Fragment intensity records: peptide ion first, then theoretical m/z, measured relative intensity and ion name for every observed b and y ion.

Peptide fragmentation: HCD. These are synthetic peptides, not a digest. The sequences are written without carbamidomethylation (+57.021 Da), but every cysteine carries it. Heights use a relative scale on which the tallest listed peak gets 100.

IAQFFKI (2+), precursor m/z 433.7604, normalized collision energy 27
132.10	12 (y1),
185.13	48 (b2),
260.20	42 (y2),
313.19	15 (b3),
341.70	5 (y5 2+),
377.22	3 (y6 2+),
407.27	25 (y3),
460.26	3 (b4),
554.33	34 (y4),
607.32	2 (b5),
682.39	47 (y5),
735.42	4 (b6),
753.43	100 (y6)

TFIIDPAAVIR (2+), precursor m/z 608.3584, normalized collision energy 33
175.12	5 (y1),
249.12	100 (b2),
288.20	2 (y2),
313.70	6 (y6 2+),
362.21	23 (b3),
371.22	1 (y7 2+),
387.27	2 (y3),
458.31	2 (y4),
529.35	2 (y5),
626.40	88 (y6),
741.43	27 (y7),
854.51	28 (y8),
967.59	19 (y9)

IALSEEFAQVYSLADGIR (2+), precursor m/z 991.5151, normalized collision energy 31
175.12	13 (y1),
185.13	38 (b2),
288.20	2 (y2),
298.21	12 (b3),
345.22	68 (y3),
385.24	6 (b4),
460.25	14 (y4),
514.29	7 (b5),
531.29	27 (y5),
643.33	12 (b6),
644.37	17 (y6),
731.40	47 (y7),
790.40	8 (b7),
861.44	7 (b8),
894.47	100 (y8),
989.49	8 (b9),
993.54	57 (y9),
1088.56	7 (b10),
1121.59	63 (y10),
1192.63	66 (y11),
1339.70	45 (y12),
1451.74	2 (b13),
1468.74	21 (y13),
1597.79	9 (y14),
1684.82	9 (y15)

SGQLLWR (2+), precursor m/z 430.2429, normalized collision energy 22
145.06	23 (b2),
175.12	18 (y1),
273.12	54 (b3),
358.22	31 (y5 2+),
361.20	58 (y2),
386.20	24 (b4),
386.73	5 (y6 2+),
474.28	82 (y3),
499.29	12 (b5),
587.37	100 (y4),
685.37	3 (b6),
715.42	16 (y5),
772.45	7 (y6)

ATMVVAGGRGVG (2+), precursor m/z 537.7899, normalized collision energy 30
173.09	9 (b2),
304.13	19 (b3),
336.69	2 (y8 2+),
403.20	30 (b4),
445.25	8 (y5),
451.75	1 (y10 2+),
502.27	67 (b5),
573.31	94 (b6),
672.38	100 (y8),
771.45	30 (y9),
843.45	2 (b9),
900.47	3 (b10),
902.49	12 (y10)

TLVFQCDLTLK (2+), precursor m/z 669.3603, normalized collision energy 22
147.11	6 (y1),
215.14	94 (b2),
260.20	6 (y2),
314.21	57 (b3),
361.24	11 (y3),
375.20	3 (y6 2+),
439.23	5 (y7 2+),
461.28	10 (b4),
474.33	5 (y4),
512.76	17 (y8 2+),
562.29	71 (y9 2+),
589.33	10 (b5),
618.84	4 (y10 2+),
749.39	29 (y6),
864.39	2 (b7),
877.44	37 (y7),
977.48	3 (b8),
1024.51	100 (y8),
1078.52	2 (b9),
1123.58	59 (y9),
1191.61	2 (b10)

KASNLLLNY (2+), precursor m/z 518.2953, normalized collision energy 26
182.08	57 (y1),
200.14	2 (b2),
287.17	2 (b3),
296.12	59 (y2),
314.19	17 (b6 2+),
370.74	8 (b7 2+),
401.21	2 (b4),
409.21	12 (y3),
427.76	3 (b8 2+),
514.30	39 (b5),
522.29	3 (y4),
627.38	100 (b6),
740.47	96 (b7),
854.51	54 (b8)